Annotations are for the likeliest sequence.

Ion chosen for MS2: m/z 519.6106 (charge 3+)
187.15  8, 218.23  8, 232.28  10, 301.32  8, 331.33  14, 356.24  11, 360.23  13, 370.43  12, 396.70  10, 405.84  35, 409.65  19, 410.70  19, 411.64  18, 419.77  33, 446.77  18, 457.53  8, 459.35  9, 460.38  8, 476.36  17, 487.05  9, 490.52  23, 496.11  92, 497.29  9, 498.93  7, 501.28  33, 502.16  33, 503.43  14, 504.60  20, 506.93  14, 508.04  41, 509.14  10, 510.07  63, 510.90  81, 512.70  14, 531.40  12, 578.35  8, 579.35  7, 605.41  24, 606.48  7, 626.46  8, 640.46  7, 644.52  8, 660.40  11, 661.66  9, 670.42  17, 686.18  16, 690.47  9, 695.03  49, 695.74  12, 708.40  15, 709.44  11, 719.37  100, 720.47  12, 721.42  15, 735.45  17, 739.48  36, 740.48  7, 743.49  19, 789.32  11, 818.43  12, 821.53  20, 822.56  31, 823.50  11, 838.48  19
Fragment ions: y2+ at 218.23 | b7++ at 370.43 | y7++ at 409.65 | b8++ at 419.77 | y4+ at 476.36 | y13+++ at 496.11 | y5+ at 605.41 | y5+ isotope at 606.48 | b6+ at 626.46 | y11++ at 644.52 | b12++ at 670.42 | y12++ at 695.03 | y6+ at 719.37 | y6+ isotope at 720.47 | b7+ at 739.48 | b7+ isotope at 740.48 | y13++ at 743.49 | y7+ at 818.43 | b8+ at 838.48
Proposed peptides:
#1 APTKVEIVNEEEAK (high)
Formula: C67H113N17O25
Error: +0.4 ppm
Backbone bonds with an ion: 9 of 13
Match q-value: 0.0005
Precursor neutral mass: 1555.810 Da
Residues the ladder does not order: K4-E6, A13-K14

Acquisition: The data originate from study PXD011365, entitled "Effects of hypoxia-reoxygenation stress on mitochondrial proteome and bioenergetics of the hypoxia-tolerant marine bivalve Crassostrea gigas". The sample material stems from Magallana gigas. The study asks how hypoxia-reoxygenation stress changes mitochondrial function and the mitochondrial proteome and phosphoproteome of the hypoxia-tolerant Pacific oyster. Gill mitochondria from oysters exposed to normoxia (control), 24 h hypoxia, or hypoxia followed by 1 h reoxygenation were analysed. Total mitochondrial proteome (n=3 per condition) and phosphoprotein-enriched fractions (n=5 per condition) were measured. Experimental condition: material: gill mitochondria. The digest was prepared with trypsin. Fragmented using CID. Fragments were measured at unit resolution, so match them within 0.5 m/z.